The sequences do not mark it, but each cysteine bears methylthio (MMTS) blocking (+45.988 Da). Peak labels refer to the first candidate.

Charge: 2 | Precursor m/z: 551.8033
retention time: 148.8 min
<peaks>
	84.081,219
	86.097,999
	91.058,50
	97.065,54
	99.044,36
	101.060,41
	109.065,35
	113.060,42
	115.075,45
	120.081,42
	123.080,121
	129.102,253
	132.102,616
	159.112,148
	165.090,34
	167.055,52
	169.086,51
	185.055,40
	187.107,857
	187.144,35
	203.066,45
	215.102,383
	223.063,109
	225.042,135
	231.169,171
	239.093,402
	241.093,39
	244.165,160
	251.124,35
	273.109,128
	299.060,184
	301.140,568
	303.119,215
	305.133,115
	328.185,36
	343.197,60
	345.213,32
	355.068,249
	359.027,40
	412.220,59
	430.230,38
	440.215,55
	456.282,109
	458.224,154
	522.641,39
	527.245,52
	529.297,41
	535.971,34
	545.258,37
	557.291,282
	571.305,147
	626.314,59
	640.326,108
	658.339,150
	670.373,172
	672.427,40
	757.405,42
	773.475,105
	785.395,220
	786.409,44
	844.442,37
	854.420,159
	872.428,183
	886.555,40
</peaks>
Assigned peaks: 84.081 immonium K-NH3; 86.097 immonium L/I; 132.102 y1; 185.055 internal DS-H2O; 187.107 a2; 203.066 internal DS; 215.102 b2; 231.169 y2; 328.185 internal DVL; 343.197 b3; 430.230 a4; 440.215 b4-H2O; 456.282 internal KDVL; 458.224 b4; 529.297 a5; 557.291 b5; 670.373 b6; 757.405 a7; 785.395 b7; 844.442 a8; 854.420 b8-H2O; 872.428 b8
Top hit: DVKDVLDSVL
Certainty: 0.99
Modified residues: none
Formula: C48H83N11O18
Calculated mass: 1101.5918 Da
Precursor mass error: +0.3 ppm
Bonds covered: 8 of 9
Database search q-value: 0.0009
Precursor neutral mass: 1101.592 Da
Cleavage: one end was not made by the enzyme

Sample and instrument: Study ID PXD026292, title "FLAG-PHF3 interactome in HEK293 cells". The specimen is from Homo sapiens. Sample details: strain: HEK293T; material: cells (anti-FLAG immunoprecipitate); time: 48 h after transfection; extract: glycine eluate, trypsin digest. Proteolysis was carried out with trypsin. Fragmentation by HCD; spectra measured on Q Exactive.